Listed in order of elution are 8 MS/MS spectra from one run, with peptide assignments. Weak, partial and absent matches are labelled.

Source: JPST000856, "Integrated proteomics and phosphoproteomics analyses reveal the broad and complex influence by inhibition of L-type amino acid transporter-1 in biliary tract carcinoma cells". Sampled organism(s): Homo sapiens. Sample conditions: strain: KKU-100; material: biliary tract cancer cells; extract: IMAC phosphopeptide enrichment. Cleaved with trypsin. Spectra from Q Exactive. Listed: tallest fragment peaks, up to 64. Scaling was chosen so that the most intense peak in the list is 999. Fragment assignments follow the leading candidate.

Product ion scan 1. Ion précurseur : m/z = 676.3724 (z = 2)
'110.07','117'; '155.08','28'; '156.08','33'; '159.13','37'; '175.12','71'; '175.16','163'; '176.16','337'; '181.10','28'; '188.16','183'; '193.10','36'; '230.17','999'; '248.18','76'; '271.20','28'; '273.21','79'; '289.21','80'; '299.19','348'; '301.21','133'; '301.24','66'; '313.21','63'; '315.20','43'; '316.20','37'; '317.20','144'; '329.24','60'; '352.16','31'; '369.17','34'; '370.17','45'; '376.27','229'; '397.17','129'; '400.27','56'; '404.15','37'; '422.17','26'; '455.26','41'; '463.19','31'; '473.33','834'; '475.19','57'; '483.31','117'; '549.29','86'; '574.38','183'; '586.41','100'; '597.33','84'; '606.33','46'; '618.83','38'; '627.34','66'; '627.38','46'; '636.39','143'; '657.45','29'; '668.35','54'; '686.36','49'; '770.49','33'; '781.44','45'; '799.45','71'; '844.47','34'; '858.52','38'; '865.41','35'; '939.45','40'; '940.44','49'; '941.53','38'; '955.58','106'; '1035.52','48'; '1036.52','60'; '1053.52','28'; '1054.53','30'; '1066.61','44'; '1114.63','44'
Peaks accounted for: 376.27: y1 +K(tmt), 473.33: y2 +P, 586.41: y3 +L, 657.45: y4 +A, 858.52: y7 +GGS, 955.58: y8 +P, 397.17: b1 +(tmt)-S(ph), 668.35: b6-H3PO4, 781.44: b7-H3PO4, 369.17: a1, 627.38: precursor-H3PO4++, 370.17: int PGGSA, 230.17: whole tag
Likeliest peptide: (tmt)-S(ph)PGGSALPK(tmt)
Reliability: 99%
Next best: nothing close

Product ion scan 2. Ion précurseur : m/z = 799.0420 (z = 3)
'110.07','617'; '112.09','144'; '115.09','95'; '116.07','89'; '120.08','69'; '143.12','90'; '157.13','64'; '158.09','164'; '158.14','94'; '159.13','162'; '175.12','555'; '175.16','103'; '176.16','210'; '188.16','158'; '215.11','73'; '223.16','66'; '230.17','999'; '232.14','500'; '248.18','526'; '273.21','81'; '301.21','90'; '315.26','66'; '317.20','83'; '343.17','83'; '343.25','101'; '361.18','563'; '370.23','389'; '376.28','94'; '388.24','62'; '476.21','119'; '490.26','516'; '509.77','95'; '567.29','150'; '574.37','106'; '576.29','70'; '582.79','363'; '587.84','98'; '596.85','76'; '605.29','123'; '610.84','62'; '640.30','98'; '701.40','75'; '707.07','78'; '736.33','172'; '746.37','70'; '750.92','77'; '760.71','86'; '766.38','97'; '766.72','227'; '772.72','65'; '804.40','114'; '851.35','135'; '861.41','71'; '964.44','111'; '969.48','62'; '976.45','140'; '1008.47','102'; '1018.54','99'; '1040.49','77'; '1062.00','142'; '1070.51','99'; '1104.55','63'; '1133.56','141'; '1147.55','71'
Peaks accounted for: 175.12: y1 +R, 232.14: y2 +G, 361.18: y3 +E, 476.21: y4 +D, 582.79: y10++, 640.30: y11++ +D, 317.20: b1 +(tmt)-S, 158.09: y1-NH3, 215.11: y2-NH3, 343.17: y3-H2O, 976.45: y8-H2O, 1147.55: y10-NH3, 1018.54: b5-H3PO4, 509.77: b5-H3PO4++, 1133.56: b6-H3PO4, 567.29: b6-H3PO4++, 766.38: precursor-H3PO4+++, 112.09: immonium R-NH3, 120.08: immonium F, 230.17: whole tag, 766.72: precursor-H3PO4+++ 13C
Likeliest peptide: (tmt)-SK(tmt)S(ph)C(cam)DDGLNTFRDEGR
Reliability: 80%
Next best: (tmt)-S(ph)K(tmt)SC(cam)DDGLNTFRDEGR, probability 10%
Positional isomers that this scan does not fully resolve.

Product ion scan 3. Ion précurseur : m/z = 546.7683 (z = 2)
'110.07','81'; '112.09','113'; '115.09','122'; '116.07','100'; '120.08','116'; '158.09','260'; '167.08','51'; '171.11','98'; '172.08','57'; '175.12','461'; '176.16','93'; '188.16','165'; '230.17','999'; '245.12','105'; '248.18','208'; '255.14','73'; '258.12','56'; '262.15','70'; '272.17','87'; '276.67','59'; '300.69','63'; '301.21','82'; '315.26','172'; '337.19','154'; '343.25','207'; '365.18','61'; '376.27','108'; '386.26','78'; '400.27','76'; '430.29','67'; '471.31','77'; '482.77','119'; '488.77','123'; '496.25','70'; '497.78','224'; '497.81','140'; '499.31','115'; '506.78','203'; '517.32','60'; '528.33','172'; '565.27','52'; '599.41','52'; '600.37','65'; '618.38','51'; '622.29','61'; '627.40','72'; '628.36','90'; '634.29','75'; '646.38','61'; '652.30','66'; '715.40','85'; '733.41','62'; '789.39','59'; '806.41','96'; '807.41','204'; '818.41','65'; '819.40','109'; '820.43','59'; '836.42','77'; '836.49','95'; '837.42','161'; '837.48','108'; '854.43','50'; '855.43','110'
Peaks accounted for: 175.12: y1 +R, 262.15: y2 +S, 496.25: y4 +FS, 343.25: b1 +(tmt)-L, 430.29: b2 +S, 158.09: y1-NH3, 245.12: y2-NH3, 565.27: y5-H3PO4, 652.30: y6-H3PO4, 499.31: b3-H3PO4, 646.38: b4-H3PO4, 733.41: b5-H3PO4, 820.43: b6-H3PO4, 315.26: a1, 497.78: precursor-H3PO4++, 112.09: immonium R-NH3, 120.08: immonium F, 230.17: whole tag
Likeliest peptide: (tmt)-LSS(ph)FSSR
Reliability: 80%
Next best: (tmt)-LSSFS(ph)SR, probability 15%
Positional isomers that this scan does not fully resolve.

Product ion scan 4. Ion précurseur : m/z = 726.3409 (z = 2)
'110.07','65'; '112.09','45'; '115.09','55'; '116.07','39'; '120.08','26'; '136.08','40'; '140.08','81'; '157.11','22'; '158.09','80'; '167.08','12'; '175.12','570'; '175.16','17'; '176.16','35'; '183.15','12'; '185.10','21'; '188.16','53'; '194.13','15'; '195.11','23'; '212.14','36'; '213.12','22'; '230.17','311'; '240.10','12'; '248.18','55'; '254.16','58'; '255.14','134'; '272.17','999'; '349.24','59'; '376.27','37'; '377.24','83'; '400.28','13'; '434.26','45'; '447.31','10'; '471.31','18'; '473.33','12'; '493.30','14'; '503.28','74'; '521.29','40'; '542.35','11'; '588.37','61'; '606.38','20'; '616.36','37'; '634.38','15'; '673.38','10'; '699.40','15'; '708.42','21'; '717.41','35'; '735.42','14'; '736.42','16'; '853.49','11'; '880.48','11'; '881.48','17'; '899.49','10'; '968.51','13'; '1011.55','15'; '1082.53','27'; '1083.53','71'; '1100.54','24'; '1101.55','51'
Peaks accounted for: 175.12: y1 +R, 272.17: y2 +P, 377.24: b1 +(tmt)-F, 434.26: b2 +G, 521.29: b3 +S, 634.38: b4 +L, 735.42: b5 +T, 157.11: y1-H2O, 158.09: y1-NH3, 254.16: y2-H2O, 255.14: y2-NH3, 503.28: b3-H2O, 616.36: b4-H2O, 717.41: b5-H2O, 880.48: b6-H2O, 1082.53: b8-H3PO4, 349.24: a1, 493.30: a3, 606.38: a4, 112.09: immonium R-NH3, 120.08: immonium F, 136.08: immonium Y, 230.17: whole tag
Likeliest peptide: (tmt)-FGSLTYS(ph)DPR
Reliability: 80%
Next best: (tmt)-FGSLT(ph)YSDPR, probability 15%
Positional isomers that this scan does not fully resolve.

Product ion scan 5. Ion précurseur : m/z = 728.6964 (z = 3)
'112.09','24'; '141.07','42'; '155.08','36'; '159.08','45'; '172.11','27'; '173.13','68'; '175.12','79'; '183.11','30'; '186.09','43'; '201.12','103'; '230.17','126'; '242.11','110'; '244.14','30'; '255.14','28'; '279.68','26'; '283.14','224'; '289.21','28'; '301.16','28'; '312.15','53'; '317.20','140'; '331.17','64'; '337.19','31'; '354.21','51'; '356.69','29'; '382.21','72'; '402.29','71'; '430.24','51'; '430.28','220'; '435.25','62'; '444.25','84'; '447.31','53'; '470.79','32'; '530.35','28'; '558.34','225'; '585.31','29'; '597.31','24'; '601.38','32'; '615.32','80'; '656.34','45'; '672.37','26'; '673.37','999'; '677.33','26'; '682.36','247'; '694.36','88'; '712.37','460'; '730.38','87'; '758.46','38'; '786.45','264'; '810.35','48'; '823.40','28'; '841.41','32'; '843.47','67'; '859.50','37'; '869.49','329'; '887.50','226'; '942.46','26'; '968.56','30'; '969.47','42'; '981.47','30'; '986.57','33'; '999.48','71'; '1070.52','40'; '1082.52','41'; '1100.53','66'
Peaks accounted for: 175.12: y1 +R, 810.35: y7, 317.20: b1 +(tmt)-S, 430.28: b2 +I, 558.34: b3 +Q, 673.37: b4 +D, 786.45: b5 +L, 887.50: b6 +T, 986.57: b7 +V, 244.14: y2-H3PO4, 331.17: y3-H3PO4, 430.24: y4-H3PO4, 615.32: y6-H3PO4, 712.37: y7-H3PO4, 356.69: y7-H3PO4++, 841.41: y8-H3PO4, 942.46: y9-H3PO4, 999.48: y10-H3PO4, 1100.53: y11-H3PO4, 656.34: b4-NH3, 869.49: b6-H2O, 968.56: b7-H2O, 289.21: a1, 402.29: a2, 530.35: a3, 758.46: a5, 859.50: a6, 141.07: int TG-H2O, 155.08: int PG, 159.08: int TG, 173.13: int TV-CO, 183.11: int TV-H2O, 186.09: int GQ, 201.12: int TV, 283.14: int PGQ, 382.21: int PGQV, 112.09: immonium R-NH3, 230.17: whole tag
Likeliest peptide: (tmt)-SIQDLTVTGTEPGQVSS(ph)R
Reliability: 80%
Next best: (tmt)-SIQDLTVTGTEPGQVS(ph)SR, probability 15%
Positional isomers that this scan does not fully resolve.

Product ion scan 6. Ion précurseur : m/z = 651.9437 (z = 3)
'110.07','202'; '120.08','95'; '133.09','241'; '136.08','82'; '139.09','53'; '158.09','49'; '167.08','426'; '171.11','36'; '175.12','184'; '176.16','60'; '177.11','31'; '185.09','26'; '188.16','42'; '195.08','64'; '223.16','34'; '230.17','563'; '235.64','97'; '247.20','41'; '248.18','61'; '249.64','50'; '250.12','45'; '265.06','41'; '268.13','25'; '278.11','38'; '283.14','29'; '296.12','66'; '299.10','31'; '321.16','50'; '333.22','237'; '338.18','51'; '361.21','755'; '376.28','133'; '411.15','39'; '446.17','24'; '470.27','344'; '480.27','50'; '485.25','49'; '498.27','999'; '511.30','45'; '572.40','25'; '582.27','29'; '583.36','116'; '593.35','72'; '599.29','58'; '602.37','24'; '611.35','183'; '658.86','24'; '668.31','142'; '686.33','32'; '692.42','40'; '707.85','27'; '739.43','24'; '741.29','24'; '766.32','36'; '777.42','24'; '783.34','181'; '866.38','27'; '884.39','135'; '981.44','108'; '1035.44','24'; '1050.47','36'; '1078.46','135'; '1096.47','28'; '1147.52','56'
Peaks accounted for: 175.12: y1 +R, 338.18: y2 +Y, 485.25: y3 +F, 599.29: y4 +N, 361.21: b1 +(tmt)-M, 498.27: b2 +H, 249.64: b2++, 611.35: b3 +L, 158.09: y1-NH3, 321.16: y2-NH3, 582.27: y4-NH3, 668.31: y5-H3PO4, 783.34: y6-H3PO4, 884.39: y7-H3PO4, 981.44: y8-H3PO4, 777.42: b5-H3PO4, 333.22: a1, 470.27: a2, 583.36: a3, 265.06: int PS(ph), 110.07: immonium H, 120.08: immonium F, 136.08: immonium Y, 230.17: whole tag
Likeliest peptide: (tmt)-MHLPS(ph)PTDS(ph)NFYR
Reliability: 95%
Next best: nothing close

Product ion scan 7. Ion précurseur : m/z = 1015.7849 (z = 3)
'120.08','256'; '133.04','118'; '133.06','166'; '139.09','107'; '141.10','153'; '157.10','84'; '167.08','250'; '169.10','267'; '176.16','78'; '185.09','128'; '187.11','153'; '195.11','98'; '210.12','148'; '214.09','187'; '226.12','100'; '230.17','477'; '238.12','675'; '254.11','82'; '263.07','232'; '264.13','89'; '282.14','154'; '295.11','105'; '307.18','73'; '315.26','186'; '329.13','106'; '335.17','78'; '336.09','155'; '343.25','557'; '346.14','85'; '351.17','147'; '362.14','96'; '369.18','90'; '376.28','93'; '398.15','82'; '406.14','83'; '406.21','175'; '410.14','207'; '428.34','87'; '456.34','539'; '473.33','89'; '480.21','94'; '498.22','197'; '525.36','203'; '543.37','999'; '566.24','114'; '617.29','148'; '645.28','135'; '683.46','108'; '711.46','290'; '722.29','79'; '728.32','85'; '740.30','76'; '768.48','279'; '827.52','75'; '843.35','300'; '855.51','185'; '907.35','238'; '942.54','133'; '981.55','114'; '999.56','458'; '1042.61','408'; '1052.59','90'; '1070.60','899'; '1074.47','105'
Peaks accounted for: 133.06: y1 +N, 343.25: b1 +(tmt)-L, 456.34: b2 +L, 543.37: b3 +S, 711.46: b5 +PA, 768.48: b6 +G, 855.51: b7 +S, 942.54: b8 +S, 999.56: b9 +G, 1070.60: b10 +A, 1074.47: y10-CH4SO, 525.36: b3-H2O, 981.55: b9-H2O, 1052.59: b10-H2O, 315.26: a1, 428.34: a2, 683.46: a5, 827.52: a7, 1042.61: a10, 141.10: int PA-CO, 157.10: int SP-CO, 167.08: int SP-H2O, 169.10: int PA, 185.09: int SP, 195.11: int PP, 226.12: int PAG, 263.07: int M(ox)D, 264.13: int SPP-H2O, 282.14: int SPP, 295.11: int FM(ox), 329.13: int PAC(cam), 336.09: int PAS(ph), 362.14: int M(ox)DV, 369.18: int SSPP, 410.14: int FM(ox)D, 498.22: int PPSSE, 645.28: int PPSSEF, 120.08: immonium F, 133.04: immonium C(cam), 230.17: whole tag
Likeliest peptide: (tmt)-LLSPAGSSGAPAS(ph)PAC(cam)SSPPSSEFM(ox)DVN
Reliability: 40%
Next best: (tmt)-LLSPAGSSGAPASPAC(cam)SS(ph)PPSSEFM(ox)DVN, probability 30%; (tmt)-LLSPAGSSGAPASPAC(cam)SSPPS(ph)SEFM(ox)DVN, probability 10%; (tmt)-LLSPAGSSGAPASPAC(cam)SSPPSS(ph)EFM(ox)DVN, probability 10%; something else, probability 10%
Positional isomers that this scan does not fully resolve.

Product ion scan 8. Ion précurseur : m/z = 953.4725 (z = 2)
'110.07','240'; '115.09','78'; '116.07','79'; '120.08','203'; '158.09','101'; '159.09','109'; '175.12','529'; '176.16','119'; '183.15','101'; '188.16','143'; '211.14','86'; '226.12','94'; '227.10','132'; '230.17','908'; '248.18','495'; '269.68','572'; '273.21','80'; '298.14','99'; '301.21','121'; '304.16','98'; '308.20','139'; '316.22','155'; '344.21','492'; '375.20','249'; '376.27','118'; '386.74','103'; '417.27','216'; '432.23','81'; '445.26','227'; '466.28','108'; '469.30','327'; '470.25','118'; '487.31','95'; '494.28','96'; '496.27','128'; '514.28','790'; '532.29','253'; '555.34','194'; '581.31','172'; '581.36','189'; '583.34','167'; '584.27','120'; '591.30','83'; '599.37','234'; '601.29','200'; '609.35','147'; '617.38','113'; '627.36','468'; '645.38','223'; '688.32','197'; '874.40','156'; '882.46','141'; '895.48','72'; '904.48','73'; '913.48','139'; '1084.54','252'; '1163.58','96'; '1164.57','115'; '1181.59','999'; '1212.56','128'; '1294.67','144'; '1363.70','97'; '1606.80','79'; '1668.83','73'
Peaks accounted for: 175.12: y1 +R, 304.16: y2 +E, 375.20: y3 +A, 601.29: y5 +PE, 688.32: y6 +S, 874.40: y7 +W, 1084.54: y9 +PL, 1181.59: y10 +P, 591.30: y10++, 1294.67: y11 +L, 344.21: b1 +(tmt)-N, 445.26: b2 +T, 158.09: y1-NH3, 1163.58: y10-H2O, 1164.57: y10-NH3, 1363.70: y12-H3PO4, 514.28: b3-H3PO4, 627.36: b4-H3PO4, 316.22: a1, 417.27: a2, 584.27: a3, 904.48: precursor-H3PO4++, 183.15: int LP-CO, 211.14: int LP, 227.10: int PE, 298.14: int PEA, 308.20: int LPP, 494.28: int PPLW, 581.31: int PPLWS, 159.09: immonium W, 230.17: whole tag
Likeliest peptide: (tmt)-NTS(ph)LPPLWSPEAER
Reliability: 99%
Next best: nothing close